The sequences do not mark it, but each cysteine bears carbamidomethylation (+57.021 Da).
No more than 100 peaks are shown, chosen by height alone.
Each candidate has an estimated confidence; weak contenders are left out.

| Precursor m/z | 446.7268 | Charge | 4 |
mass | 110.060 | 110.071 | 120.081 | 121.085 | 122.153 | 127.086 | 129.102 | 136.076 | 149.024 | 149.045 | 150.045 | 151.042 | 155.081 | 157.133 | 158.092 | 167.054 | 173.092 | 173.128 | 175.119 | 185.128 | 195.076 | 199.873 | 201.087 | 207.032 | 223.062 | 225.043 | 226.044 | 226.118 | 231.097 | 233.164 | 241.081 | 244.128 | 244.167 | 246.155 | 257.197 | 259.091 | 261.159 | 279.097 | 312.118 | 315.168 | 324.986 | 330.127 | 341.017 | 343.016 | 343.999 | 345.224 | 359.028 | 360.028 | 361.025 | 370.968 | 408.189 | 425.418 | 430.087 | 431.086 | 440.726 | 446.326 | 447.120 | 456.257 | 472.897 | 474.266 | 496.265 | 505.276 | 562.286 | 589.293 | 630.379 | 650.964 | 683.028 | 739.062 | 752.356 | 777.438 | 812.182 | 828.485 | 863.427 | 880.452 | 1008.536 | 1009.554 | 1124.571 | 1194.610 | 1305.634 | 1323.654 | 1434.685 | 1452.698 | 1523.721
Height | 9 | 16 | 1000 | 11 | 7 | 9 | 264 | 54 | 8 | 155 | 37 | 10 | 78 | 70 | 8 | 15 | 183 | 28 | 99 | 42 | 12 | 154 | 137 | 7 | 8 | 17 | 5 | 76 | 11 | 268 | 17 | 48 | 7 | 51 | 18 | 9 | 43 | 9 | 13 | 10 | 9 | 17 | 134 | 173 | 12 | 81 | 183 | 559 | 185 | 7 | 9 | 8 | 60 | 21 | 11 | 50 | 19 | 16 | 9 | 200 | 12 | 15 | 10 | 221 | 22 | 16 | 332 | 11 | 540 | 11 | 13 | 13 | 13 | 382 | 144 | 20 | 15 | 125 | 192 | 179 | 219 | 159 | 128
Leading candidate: FLAEEADKKYDEVAR (prob. 99%)
Mods: none
Molecular formula: C79H122N20O27
Theoretical neutral mass: 1782.8788 Da
Mass error: -0.4 ppm
Share of listed intensity explained: 63%
Bonds covered: 13 of 14
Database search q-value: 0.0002
Species: Apis mellifera
Observed mass: 1782.878 Da
Order not shown by the fragments: F1-L2
Annotated peaks: y1 175.119; y2 246.155; y3 345.224; y4 474.266; y5 589.293; y6 752.356; y7 880.452; y7++ 440.726; y8 1008.536; y9++ 562.286; y10 1194.610; y11 1323.654; y12 1452.698; y13 1523.721; b2 261.159; y1-NH3 158.092; y4-H2O 456.257; y7-NH3 863.427; y8-NH3++ 496.265; y11-H2O 1305.634; y12-H2O 1434.685; a2 233.164; int. LA-CO 157.133; int. AE-CO 173.092; int. LA 185.128; int. AE 201.087; int. EE-CO 231.097; int. EE-H2O 241.081; int. DK 244.128; int. KK 257.197; int. EE 259.091; int. YD 279.097; int. AEE-H2O 312.118; int. ADK 315.168; int. AEE 330.127; imm(F) 120.081; imm(Y) 136.076; imm(F) iso1 121.085

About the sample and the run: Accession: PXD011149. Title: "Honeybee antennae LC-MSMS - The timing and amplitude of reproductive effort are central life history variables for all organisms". The biological material was derived from Apis mellifera. Proteolysis was carried out with trypsin. Tandem mass spectra were obtained on Q Exactive.